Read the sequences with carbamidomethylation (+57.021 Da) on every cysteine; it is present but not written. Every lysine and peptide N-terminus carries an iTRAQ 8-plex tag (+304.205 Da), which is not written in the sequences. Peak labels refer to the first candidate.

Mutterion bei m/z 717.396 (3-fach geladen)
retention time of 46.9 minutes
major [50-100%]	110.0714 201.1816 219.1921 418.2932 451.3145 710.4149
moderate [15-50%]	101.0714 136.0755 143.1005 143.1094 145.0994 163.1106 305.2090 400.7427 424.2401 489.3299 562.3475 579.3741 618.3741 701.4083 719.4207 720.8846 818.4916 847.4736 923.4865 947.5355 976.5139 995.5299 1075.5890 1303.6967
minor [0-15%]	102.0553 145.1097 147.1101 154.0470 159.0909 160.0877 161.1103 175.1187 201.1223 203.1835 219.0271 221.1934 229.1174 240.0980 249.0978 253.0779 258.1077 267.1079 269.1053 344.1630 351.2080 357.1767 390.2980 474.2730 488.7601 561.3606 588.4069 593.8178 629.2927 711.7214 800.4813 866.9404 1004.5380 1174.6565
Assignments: immonium Q 101.0714, immonium E 102.0553, immonium H 110.0714, int TV 201.1223, int VE 229.1174, int EQ-18 240.0980, int EH-18 249.0978, int EQ 258.1077, int EH 267.1079, int HM 269.1053, cleaved tag 305.2090, int VEQ 357.1767, a1 390.2980, b1 418.2932, y4^2 424.2401, y1 451.3145, y5^2 488.7601, b2 489.3299, y2-18 561.3606, y2-17 562.3475, y2 579.3741, b3 618.3741, b4-18 701.4083, y3 710.4149, p-17^3 711.7214, b4 719.4207, b10^2 720.8846, b5-18 800.4813, b5 818.4916, y4 847.4736, y12^2 866.9404, b6 947.5355, y5 976.5139, b7 1075.5890, b8 1174.6565, b9 1303.6967
Match: IAETVEQVEHMQK
Probability correct: 99%
PTMs: only the fixed ones
Theoretical neutral mass: 2149.1663 Da
Bond coverage: 12 of 12
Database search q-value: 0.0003
Source protein: Dynein heavy chain, cytoplasmic (C7M84_025389, A0A3R7PSP3)
Position in protein: 3184-3196
Organism: Penaeus vannamei
Order taken from the database: none

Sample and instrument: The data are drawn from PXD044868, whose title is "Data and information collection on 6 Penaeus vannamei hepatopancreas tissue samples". The analysed material came from Penaeus vannamei. Experimental condition: material: hepatopancreas; treatment: white spot syndrome virus infection; time: 12 h post infection. Proteins were cut into peptides with trypsin. What were the spectra measured on? Q Exactive HF.